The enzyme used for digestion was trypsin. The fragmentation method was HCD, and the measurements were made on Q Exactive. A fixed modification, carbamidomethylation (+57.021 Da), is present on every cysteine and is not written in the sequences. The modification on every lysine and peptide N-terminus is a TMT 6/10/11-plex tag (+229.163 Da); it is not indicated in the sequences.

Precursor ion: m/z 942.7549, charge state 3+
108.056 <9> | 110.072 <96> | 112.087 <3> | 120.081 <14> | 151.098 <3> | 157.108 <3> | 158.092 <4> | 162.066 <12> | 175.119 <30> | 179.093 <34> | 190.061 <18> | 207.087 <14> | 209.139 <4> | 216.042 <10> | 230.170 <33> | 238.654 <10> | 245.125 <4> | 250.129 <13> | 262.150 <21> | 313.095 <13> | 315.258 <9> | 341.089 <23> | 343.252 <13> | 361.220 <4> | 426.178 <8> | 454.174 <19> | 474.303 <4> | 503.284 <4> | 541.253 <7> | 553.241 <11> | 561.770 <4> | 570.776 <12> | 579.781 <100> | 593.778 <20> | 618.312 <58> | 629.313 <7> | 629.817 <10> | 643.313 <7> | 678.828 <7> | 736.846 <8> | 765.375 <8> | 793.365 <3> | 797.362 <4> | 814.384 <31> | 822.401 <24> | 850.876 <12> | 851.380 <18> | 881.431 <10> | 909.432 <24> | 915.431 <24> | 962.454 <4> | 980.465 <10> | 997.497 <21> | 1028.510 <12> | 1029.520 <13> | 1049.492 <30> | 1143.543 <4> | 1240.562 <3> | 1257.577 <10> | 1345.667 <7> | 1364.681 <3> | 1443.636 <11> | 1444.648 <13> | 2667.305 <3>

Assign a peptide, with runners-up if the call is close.
LCDFGSAS(+79.97)HVADNDITPY(+79.97)LVSR (prob. 99%)

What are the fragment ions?
110.072 immonium H
112.087 immonium R-NH3
120.081 immonium F
157.108 y1-H2O
158.092 y1-NH3
175.119 y1
216.042 immonium Y(ph)
230.170 whole tag
245.125 y2-NH3
262.150 y2
313.095 internal PY(+79.97)-CO
315.258 a1
341.089 internal PY(+79.97)
343.252 b1
361.220 y3
454.174 internal PY(+79.97)L
474.303 y4
503.284 b2
553.241 internal PY(+79.97)LV
593.778 b9-H3PO4++
618.312 b3
643.313 b10-H3PO4++
678.828 b11-H3PO4++
765.375 b4
793.365 b13-H3PO4++
797.362 y6-NH3
814.384 y6
822.401 b5
850.876 b14-H3PO4++
851.380 b14-H3PO4++ M+1
881.431 a6
909.432 b6
915.431 y7
962.454 b7-H2O
980.465 b7
1028.510 y8
1029.520 y8 M+1
1049.492 b8-H3PO4
1143.543 y9
1240.562 y10-NH3
1257.577 y10
1443.636 y12
1444.648 y12 M+1

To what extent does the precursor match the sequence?
Error in ppm: +3.3 (calculated m/z 942.7518).

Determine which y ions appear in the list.
y1, y2, y3, y4, y6, y7, y8, y9, y10 and y12.

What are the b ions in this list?
b1, b2, b3, b4, b5, b6 and b7.

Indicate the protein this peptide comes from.
Serine/threonine-protein kinase PRP4 homolog (PRP4K, Q13523), residues 832 to 853.